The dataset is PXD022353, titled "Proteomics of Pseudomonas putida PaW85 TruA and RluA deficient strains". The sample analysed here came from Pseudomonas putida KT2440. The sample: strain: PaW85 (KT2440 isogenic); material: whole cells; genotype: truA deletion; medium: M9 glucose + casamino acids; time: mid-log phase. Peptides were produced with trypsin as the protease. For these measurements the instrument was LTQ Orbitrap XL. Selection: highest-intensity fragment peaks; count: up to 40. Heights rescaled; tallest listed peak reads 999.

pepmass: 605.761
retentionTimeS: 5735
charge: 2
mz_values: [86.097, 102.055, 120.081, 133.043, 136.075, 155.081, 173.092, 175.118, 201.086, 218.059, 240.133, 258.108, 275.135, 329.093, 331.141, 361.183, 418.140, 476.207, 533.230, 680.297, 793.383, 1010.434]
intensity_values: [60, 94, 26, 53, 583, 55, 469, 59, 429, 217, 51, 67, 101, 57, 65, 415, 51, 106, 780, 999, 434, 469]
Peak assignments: 175.118 is y1; 361.183 is y3; 476.207 is y4; 533.230 is y5; 680.297 is y6; 793.383 is y7; 1010.434 is y9; 201.086 is b2; 258.108 is b3; 418.140 is b4; 173.092 is a2; 218.059 is int(GC[+57.0215]); 331.141 is int(GC[+57.0215]L); 86.097 is imm L/I; 102.055 is imm E; 120.081 is imm F; 133.043 is imm C(cam)
Proposed sequence: AEGC[+57.0215]LFGN[+0.9840]GER (confidence 0.99)
Modifications: carbamidomethylation on C4 and deamidation on N8; Protein: 2-isopropylmalate synthase (leuA, Q88P28); Position in protein: 269-279; Species: Pseudomonas putida